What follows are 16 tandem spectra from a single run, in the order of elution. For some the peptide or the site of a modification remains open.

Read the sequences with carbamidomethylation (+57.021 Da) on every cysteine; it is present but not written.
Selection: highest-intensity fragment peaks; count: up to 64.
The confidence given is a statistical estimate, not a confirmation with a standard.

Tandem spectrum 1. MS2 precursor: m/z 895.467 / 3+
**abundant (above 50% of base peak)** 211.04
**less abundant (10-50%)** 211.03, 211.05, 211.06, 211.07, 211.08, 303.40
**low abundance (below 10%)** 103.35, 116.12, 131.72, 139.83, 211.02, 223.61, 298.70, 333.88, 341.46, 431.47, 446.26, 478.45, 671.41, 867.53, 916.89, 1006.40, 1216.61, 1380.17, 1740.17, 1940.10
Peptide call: AGISQQAHEHAAAAEESKPVPKPTTK isolated at M+1
Match confidence: 0.45
Lower-ranked matches: AGISQQ[+0.9840]AHEHAAAAEESKPVPKPTTK (prob. 0.05); AGISQ[+0.9840]QAHEHAAAAEESKPVPKPTTK (prob. 0.05)
Either deamidation, or the instrument picked a heavier isotope.
Measured neutral mass: 2683.379 Da (M+1 peak)
Fragment ions for the first candidate:
  446.26 y4
  671.41 y6
  867.53 y8

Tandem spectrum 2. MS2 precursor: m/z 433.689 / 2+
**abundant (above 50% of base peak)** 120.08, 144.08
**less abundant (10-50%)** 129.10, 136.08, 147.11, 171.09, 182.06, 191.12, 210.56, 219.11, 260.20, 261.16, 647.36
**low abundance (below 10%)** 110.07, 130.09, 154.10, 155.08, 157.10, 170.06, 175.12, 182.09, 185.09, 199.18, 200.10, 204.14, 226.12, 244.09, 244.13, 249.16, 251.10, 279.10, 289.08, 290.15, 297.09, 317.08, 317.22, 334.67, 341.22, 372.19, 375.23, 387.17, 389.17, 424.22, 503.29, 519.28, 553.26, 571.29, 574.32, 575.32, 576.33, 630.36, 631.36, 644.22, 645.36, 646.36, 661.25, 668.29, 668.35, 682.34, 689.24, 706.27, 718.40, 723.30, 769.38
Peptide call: not identified
Measured neutral mass: 865.363 Da

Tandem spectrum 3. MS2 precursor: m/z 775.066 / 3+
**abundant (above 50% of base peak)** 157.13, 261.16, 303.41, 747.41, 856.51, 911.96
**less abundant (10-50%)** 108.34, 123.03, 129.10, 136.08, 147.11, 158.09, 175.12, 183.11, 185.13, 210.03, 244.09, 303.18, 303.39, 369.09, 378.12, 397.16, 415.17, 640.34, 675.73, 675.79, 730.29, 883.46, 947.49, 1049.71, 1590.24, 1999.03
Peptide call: LAENAGGGPANGGQSELLRPEQR isolated at M+2
Match confidence: 0.90
Lower-ranked matches: none found
Intensity explained: 25%
From protein: Mitochondrial carrier protein Rim2 (Rim2, Q9VQ37)
Measured neutral mass: 2322.176 Da (M+2 peak)
Fragment ions:
  175.12 y1
  303.18 y2
  883.46 y17++
  911.96 y18++
  947.49 y19++
  185.13 b2
  158.09 y1-NH3
  157.13 a2

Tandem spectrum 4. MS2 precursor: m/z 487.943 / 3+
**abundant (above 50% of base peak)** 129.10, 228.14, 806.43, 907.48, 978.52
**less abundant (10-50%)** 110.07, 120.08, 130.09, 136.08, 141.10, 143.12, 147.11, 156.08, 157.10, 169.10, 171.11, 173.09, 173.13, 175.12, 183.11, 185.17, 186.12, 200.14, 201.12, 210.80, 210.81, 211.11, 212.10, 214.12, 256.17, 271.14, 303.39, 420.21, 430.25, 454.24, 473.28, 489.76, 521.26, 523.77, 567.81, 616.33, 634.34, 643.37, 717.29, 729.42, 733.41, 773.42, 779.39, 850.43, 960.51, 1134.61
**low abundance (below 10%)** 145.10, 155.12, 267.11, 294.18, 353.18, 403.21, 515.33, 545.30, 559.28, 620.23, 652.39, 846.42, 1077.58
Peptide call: INVGVATYGRPWK isolated at M+1
Match confidence: 0.99
Lower-ranked matches: none found
Intensity explained: 59%
From protein: Imaginal disk growth factor 6 (Idgf6, Q23997)
Measured neutral mass: 1460.807 Da (M+1 peak)
Fragment ions:
  147.11 y1
  430.25 y3
  643.37 y5
  806.43 y6
  907.48 y7
  454.24 y7++
  978.52 y8
  489.76 y8++
  1077.58 y9
  1134.61 y10
  567.81 y10++
  228.14 b2
  129.10 y1-H2O
  130.09 y1-NH3
  960.51 y8-H2O
  211.11 b2-NH3
  200.14 a2
  143.12 int(VA-CO)
  145.10 int(AT-CO)
  157.10 int(VG)
  171.11 int(VA)
  173.09 int(AT)
  186.12 int(NV-CO)
  214.12 int(NV)
  256.17 int(VGV)
  271.14 int(NVG)
  136.08 immonium Y

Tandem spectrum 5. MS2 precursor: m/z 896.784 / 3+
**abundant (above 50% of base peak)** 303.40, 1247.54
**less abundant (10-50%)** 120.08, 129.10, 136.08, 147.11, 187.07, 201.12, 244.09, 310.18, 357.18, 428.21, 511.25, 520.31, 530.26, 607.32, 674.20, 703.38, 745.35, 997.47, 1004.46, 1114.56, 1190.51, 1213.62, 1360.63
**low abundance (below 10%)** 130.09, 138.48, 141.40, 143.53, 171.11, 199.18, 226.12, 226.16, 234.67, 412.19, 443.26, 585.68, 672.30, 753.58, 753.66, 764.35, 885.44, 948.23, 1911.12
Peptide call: VTNKPYPQGEVLIGGECVSQGYYK isolated at M+2
Match confidence: 0.99
Lower-ranked matches: none found
Intensity explained: 60%
Measured neutral mass: 2687.330 Da (M+2 peak)
Fragment ions:
  147.11 y1
  310.18 y2
  530.26 y4
  745.35 y6
  1004.46 y8
  1190.51 y10
  1247.54 y11
  1360.63 y12
  201.12 b2
  443.26 b4
  703.38 b6
  1114.56 b10
  1213.62 b11
  607.32 b11++
  129.10 y1-H2O
  130.09 y1-NH3
  672.30 y12-NH3++
  171.11 int(IG)
  187.07 int(GE)
  226.12 int(PQ)
  226.16 int(KP)
  244.09 int(GGE)
  357.18 int(IGGE)
  412.19 int(PQGE)
  511.25 int(PQGEV)
  136.08 immonium Y

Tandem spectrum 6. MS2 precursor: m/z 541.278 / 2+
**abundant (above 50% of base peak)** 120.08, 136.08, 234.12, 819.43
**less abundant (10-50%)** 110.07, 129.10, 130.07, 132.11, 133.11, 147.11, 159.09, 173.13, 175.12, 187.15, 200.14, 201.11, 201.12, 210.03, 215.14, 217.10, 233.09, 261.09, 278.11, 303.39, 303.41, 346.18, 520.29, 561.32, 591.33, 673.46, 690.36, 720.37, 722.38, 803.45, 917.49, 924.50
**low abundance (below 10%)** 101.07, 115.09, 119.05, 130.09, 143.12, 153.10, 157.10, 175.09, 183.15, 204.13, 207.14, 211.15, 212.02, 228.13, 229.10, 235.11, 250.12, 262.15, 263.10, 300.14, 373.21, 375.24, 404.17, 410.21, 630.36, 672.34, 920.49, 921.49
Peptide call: YNIEWLSR isolated at M+1
Match confidence: 0.90
Lower-ranked matches: none found
Intensity explained: 28%
Measured neutral mass: 1080.541 Da (M+1 peak)
Fragment ions:
  175.12 y1
  262.15 y2
  375.24 y3
  561.32 y4
  690.36 y5
  803.45 y6
  917.49 y7
  278.11 b2
  261.09 b2-NH3
  250.12 a2
  136.08 immonium Y
  159.09 immonium W

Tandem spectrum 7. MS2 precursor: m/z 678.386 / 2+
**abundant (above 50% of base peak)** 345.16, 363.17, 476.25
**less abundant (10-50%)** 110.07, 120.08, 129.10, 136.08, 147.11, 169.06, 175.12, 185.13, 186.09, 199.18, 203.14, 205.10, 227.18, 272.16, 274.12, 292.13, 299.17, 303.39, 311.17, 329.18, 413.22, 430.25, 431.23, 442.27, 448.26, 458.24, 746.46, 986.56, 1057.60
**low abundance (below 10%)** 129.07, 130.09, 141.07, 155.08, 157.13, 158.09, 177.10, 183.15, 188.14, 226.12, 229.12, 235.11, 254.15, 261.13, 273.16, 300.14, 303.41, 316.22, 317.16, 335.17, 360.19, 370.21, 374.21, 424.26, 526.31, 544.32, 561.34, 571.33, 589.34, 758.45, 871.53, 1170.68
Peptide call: GQLADLEAQVALK
Match confidence: 0.90
Lower-ranked matches: none found
Intensity explained: 17%
Measured neutral mass: 1354.757 Da
Fragment ions:
  147.11 y1
  758.45 y7
  871.53 y8
  986.56 y9
  1057.60 y10
  1170.68 y11
  186.09 b2
  299.17 b3
  370.21 b4
  129.10 y1-H2O
  130.09 y1-NH3
  169.06 b2-NH3
  158.09 a2

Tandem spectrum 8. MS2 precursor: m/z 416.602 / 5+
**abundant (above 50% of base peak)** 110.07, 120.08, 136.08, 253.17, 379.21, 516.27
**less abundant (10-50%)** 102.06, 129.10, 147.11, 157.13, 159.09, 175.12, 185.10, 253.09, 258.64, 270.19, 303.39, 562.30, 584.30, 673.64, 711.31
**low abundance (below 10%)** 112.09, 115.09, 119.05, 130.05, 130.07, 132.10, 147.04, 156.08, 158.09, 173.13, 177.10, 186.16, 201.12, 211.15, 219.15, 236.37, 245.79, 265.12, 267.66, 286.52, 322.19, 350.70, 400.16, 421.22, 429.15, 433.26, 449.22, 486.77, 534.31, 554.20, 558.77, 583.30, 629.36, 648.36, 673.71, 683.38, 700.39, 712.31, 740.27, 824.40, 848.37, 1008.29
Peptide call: LRYEFDHWDDAIHGFR isolated at M+2
Match confidence: 0.99
Lower-ranked matches: none found
Intensity explained: 70%
From protein: IP06473p (Dmel\CG14130, Q9VTP1)
Measured neutral mass: 2077.974 Da (M+2 peak)
Fragment ions:
  175.12 y1
  322.19 y2
  379.21 y3
  516.27 y4
  258.64 y4++
  629.36 y5
  700.39 y6
  350.70 y6++
  558.77 y9++
  270.19 b2
  433.26 b3
  562.30 b4
  824.40 b6
  158.09 y1-NH3
  253.17 b2-NH3
  534.31 a4
  253.09 int(DH)
  400.16 int(FDH)
  449.22 int(RYE)
  554.20 int(DHWD)
  102.06 immonium E
  110.07 immonium H
  112.09 immonium R-NH3
  120.08 immonium F
  136.08 immonium Y
  159.09 immonium W

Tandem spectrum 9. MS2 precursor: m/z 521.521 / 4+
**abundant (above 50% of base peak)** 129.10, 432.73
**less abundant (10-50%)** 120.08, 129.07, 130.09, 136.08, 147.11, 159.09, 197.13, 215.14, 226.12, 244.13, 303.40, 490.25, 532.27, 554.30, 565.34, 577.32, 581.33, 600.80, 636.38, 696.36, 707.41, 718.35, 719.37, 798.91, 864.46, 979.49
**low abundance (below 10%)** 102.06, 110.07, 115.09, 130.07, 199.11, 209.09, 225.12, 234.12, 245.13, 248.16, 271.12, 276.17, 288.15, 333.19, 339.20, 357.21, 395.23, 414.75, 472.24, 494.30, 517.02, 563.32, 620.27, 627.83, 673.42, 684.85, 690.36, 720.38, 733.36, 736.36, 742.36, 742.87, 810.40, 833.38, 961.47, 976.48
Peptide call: EIDKLDNFKDMRPFWK isolated at M+1
Match confidence: 0.99
Lower-ranked matches: none found
Intensity explained: 65%
From protein: Isovaleryl-CoA dehydrogenase, mitochondrial (Ivd, Q9VSL9)
Measured neutral mass: 2082.055 Da (M+1 peak)
Fragment ions:
  147.11 y1
  333.19 y2
  577.32 y4
  864.46 y6
  432.73 y6++
  979.49 y7
  490.25 y7++
  554.30 y8++
  627.83 y9++
  684.85 y10++
  742.36 y11++
  798.91 y12++
  129.10 y1-H2O
  130.09 y1-NH3
  961.47 y7-H2O
  733.36 y11-H2O++
  225.12 b2-H2O
  581.33 b5-H2O
  696.36 b6-H2O
  810.40 b7-H2O
  600.80 b10-H2O++
  102.06 a1
  215.14 a2
  517.02 parent-NH3++++
  244.13 int(DK)
  245.13 int(PF)
  276.17 int(FK)
  288.15 int(MR)
  357.21 int(IDK)
  472.24 int(DKLD)
  532.27 int(MRPF)
  120.08 immonium F
  159.09 immonium W
  742.87 y11++ isotope

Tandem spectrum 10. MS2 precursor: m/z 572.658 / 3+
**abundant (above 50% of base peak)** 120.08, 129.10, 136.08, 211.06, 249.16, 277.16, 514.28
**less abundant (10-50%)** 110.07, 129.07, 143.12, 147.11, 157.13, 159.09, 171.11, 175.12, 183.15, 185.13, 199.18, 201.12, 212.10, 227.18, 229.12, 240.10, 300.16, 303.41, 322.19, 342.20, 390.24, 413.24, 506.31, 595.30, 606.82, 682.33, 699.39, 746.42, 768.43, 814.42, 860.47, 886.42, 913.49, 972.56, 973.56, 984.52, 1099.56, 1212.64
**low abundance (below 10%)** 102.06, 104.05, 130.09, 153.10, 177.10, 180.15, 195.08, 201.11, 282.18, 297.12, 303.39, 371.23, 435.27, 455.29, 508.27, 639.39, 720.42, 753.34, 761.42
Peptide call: IYLILDAVDGKPNQR isolated at M+1
Match confidence: 0.99
Lower-ranked matches: none found
Intensity explained: 41%
Measured neutral mass: 1714.952 Da (M+1 peak)
Fragment ions:
  175.12 y1
  514.28 y4
  699.39 y6
  814.42 y7
  913.49 y8
  984.52 y9
  1099.56 y10
  1212.64 y11
  606.82 y11++
  277.16 b2
  390.24 b3
  249.16 a2
  300.16 int(LDA)
  342.20 int(ILD)
  413.24 int(ILDA)
  455.29 int(LILD)
  136.08 immonium Y

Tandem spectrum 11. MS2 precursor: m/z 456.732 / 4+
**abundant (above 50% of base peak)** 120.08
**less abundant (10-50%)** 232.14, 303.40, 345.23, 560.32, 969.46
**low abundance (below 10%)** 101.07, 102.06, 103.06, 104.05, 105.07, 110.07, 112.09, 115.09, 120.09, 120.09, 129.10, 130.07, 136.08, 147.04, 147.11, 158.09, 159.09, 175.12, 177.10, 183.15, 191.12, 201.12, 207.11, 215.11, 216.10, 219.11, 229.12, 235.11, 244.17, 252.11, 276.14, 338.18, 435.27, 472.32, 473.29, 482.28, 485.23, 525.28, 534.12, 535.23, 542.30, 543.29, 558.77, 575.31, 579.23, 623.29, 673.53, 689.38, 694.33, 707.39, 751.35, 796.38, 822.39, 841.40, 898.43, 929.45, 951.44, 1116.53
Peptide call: KHNNEAFAGFFSQIGR isolated at M+1
Match confidence: 0.99
Lower-ranked matches: none found
Intensity explained: 76%
From protein: Protein NipSnap (Nipsnap, Q9VXK0)
Measured neutral mass: 1822.899 Da (M+1 peak)
Fragment ions:
  175.12 y1
  232.14 y2
  345.23 y3
  473.29 y4
  560.32 y5
  707.39 y6
  623.29 b5
  694.33 b6
  841.40 b7
  969.46 b9
  485.23 b9++
  1116.53 b10
  558.77 b10++
  158.09 y1-NH3
  215.11 y2-NH3
  542.30 y5-H2O
  543.29 y5-NH3
  689.38 y6-H2O
  951.44 b9-H2O
  191.12 int(AF-CO)
  207.11 int(FS-CO)
  216.10 int(SQ)
  219.11 int(AF)
  235.11 int(FS)
  252.11 int(HN)
  276.14 int(FAG)
  101.07 immonium Q
  102.06 immonium E
  110.07 immonium H
  112.09 immonium R-NH3
  120.08 immonium F

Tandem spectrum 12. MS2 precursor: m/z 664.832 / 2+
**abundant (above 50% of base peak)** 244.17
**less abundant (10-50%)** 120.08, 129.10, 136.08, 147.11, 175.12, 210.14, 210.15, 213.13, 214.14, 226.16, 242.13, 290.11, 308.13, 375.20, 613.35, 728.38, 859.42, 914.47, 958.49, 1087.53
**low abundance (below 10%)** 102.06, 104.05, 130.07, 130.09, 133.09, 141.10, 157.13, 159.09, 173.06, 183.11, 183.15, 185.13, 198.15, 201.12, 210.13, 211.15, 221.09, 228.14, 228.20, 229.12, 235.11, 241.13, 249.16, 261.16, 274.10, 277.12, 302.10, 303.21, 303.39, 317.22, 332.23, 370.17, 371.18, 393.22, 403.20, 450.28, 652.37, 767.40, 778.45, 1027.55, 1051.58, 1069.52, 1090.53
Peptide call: N[+0.9840]GELFDYTAGLK
Match confidence: 0.90
Lower-ranked matches: none found
Intensity explained: 20%
From protein: LD08826p (Dmel\CG12935, Q7JW07)
Measured neutral mass: 1327.649 Da
Fragment ions:
  147.11 y1
  317.22 y3
  652.37 y6
  767.40 y7
  914.47 y8
  1027.55 y9
  173.06 b2
  302.10 b3
  129.10 y1-H2O
  130.09 y1-NH3
  274.10 a3
  102.06 immonium E
  120.08 immonium F
  136.08 immonium Y

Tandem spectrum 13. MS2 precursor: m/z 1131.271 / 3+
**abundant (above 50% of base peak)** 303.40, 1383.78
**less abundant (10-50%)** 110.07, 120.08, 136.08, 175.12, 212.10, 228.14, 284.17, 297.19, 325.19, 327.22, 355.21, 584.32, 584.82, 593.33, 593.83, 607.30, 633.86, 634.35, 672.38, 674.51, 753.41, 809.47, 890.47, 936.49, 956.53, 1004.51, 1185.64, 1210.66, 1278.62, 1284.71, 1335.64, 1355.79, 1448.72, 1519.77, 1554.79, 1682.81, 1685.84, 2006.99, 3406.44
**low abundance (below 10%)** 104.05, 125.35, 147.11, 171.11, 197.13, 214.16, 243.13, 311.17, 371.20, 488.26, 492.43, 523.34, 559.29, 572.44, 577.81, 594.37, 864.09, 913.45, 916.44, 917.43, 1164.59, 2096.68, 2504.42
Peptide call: GRIPVNATFQTVVPNIYAIGDCIHGPMLAHK isolated at M+2
Match confidence: 0.90
Lower-ranked matches: GRIPVNATFQTVVPN[+0.9840]IYAIGDCIHGPMLAHK isolated at M+1 (prob. 0.10)
Either deamidation, or the instrument picked a heavier isotope.
Intensity explained: 66%
From protein: Dihydrolipoyl dehydrogenase (Dld, Q9VVL7)
Measured neutral mass: 3390.791 Da (M+2 peak)
Fragment ions for the first candidate:
  147.11 y1
  284.17 y2
  355.21 y3
  753.41 y7
  890.47 y8
  1278.62 y11
  1335.64 y12
  1448.72 y13
  1519.77 y14
  1682.81 y15
  2006.99 y18
  327.22 b3
  523.34 b5
  809.47 b8
  956.53 b9
  1185.64 b11
  593.33 b11++
  1284.71 b12
  1383.78 b13
  584.32 b11-H2O++
  584.82 b11-NH3++
  633.86 b12-H2O++
  634.35 b12-NH3++
  1355.79 a13
  171.11 int(IG)
  197.13 int(PV)
  212.10 int(PN)
  228.14 int(NI)
  311.17 int(PVN)
  325.19 int(PNI)
  488.26 int(PNIY)
  559.29 int(PNIYA)
  672.38 int(PNIYAI)
  104.05 immonium M
  110.07 immonium H
  120.08 immonium F
  136.08 immonium Y
  593.83 b11++ isotope

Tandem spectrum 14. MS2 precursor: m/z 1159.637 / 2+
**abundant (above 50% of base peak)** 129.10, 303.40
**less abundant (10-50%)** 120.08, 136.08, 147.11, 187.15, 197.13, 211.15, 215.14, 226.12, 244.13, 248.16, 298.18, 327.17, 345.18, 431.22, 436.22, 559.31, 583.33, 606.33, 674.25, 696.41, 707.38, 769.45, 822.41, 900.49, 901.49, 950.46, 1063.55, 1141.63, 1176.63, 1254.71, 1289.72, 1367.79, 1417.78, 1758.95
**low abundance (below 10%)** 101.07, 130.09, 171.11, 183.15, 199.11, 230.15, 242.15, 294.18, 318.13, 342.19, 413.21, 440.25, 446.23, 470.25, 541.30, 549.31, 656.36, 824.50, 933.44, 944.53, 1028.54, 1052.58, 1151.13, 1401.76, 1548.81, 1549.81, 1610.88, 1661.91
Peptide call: ITTDKPLMQLIIQDTGIGMTK isolated at M+1
Match confidence: 0.99
Lower-ranked matches: none found
Intensity explained: 83%
From protein: Heat shock protein 75 kDa, mitochondrial (Trap1, A1Z6L9)
Measured neutral mass: 2317.259 Da (M+1 peak)
Fragment ions:
  147.11 y1
  248.16 y2
  436.22 y4
  549.31 y5
  606.33 y6
  707.38 y7
  822.41 y8
  950.46 y9
  1063.55 y10
  1176.63 y11
  1289.72 y12
  1417.78 y13
  1548.81 y14
  1661.91 y15
  1758.95 y16
  215.14 b2
  431.22 b4
  559.31 b5
  656.36 b6
  769.45 b7
  900.49 b8
  1028.54 b9
  1141.63 b10
  1254.71 b11
  1367.79 b12
  1610.88 b14
  129.10 y1-H2O
  130.09 y1-NH3
  230.15 y2-H2O
  933.44 y9-NH3
  197.13 b2-H2O
  298.18 b3-H2O
  413.21 b4-H2O
  541.30 b5-H2O
  187.15 a2
  171.11 int(GI)
  183.15 int(PL-CO)
  211.15 int(PL)
  242.15 int(QL)
  244.13 int(DK)
  318.13 int(TTD)
  327.17 int(TDK-H2O)
  342.19 int(PLM)
  345.18 int(TDK)
  446.23 int(TTDK)
  470.25 int(PLMQ)
  583.33 int(PLMQL)
  696.41 int(PLMQLI)
  101.07 immonium Q
  901.49 b8 isotope
  1549.81 y14 isotope

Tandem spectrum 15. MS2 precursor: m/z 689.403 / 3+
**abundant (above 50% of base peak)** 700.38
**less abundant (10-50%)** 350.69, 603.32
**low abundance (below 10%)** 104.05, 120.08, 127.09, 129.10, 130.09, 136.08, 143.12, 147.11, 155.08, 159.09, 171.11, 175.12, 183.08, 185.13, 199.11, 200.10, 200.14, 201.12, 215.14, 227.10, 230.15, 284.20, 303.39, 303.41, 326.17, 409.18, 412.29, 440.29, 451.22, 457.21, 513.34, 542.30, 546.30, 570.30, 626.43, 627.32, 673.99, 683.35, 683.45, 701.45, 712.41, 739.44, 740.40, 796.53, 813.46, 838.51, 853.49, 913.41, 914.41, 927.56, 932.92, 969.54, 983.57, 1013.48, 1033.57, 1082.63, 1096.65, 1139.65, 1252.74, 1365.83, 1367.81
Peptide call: TKLGLPEVMLGLLPGGGGTVR isolated at M+1
Match confidence: 0.99
Lower-ranked matches: none found
Intensity explained: 74%
From protein: Trifunctional enzyme subunit alpha, mitochondrial (Mtpalpha, Q9V397)
Measured neutral mass: 2065.187 Da (M+1 peak)
Fragment ions:
  175.12 y1
  546.30 y6
  603.32 y7
  700.38 y8
  350.69 y8++
  813.46 y9
  983.57 y11
  1096.65 y12
  230.15 b2
  513.34 b5
  739.44 b7
  838.51 b8
  969.54 b9
  1082.63 b10
  1139.65 b11
  1252.74 b12
  1365.83 b13
  683.35 y8-NH3
  127.09 int(PG-CO)
  143.12 int(LG-CO)
  155.08 int(PG)
  171.11 int(LG)
  199.11 int(PE-CO)
  201.12 int(TV)
  227.10 int(PE)
  284.20 int(LGL)
  326.17 int(PEV)
  412.29 int(KLGL)
  457.21 int(PEVM)
  570.30 int(PEVML)
  627.32 int(PEVMLG)
  104.05 immonium M

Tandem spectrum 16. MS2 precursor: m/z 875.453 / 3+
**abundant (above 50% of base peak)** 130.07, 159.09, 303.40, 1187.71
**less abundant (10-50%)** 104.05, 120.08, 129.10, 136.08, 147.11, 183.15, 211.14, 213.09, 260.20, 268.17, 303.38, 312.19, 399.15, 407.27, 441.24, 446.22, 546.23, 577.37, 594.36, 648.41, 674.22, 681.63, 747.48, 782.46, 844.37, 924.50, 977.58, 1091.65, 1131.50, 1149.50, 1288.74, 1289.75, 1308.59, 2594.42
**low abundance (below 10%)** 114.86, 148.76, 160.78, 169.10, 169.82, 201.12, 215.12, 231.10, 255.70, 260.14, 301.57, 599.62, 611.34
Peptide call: KWMPDADFGTWTPLTEVAGLFLK isolated at M+1
Match confidence: 0.99
Lower-ranked matches: none found
Intensity explained: 64%
From protein: Dihydropteridine reductase (Dhpr, Q9VSU6)
Measured neutral mass: 2623.337 Da (M+1 peak)
Fragment ions:
  147.11 y1
  260.20 y2
  407.27 y3
  577.37 y5
  648.41 y6
  747.48 y7
  977.58 y9
  1187.71 y11
  594.36 y11++
  446.22 b3
  844.37 b7
  1149.50 b10
  129.10 y1-H2O
  1131.50 b10-H2O
  183.15 int(PL-CO)
  211.14 int(PL)
  213.09 int(PD)
  231.10 int(TE)
  312.19 int(TPL)
  399.15 int(PDAD)
  441.24 int(PLTE)
  546.23 int(PDADF)
  611.34 int(PLTEVA)
  104.05 immonium M
  120.08 immonium F
  159.09 immonium W

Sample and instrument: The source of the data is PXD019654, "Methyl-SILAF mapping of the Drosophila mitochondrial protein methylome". The analysed material came from Drosophila melanogaster. The protease here was trypsin. Fragmentation technique: HCD.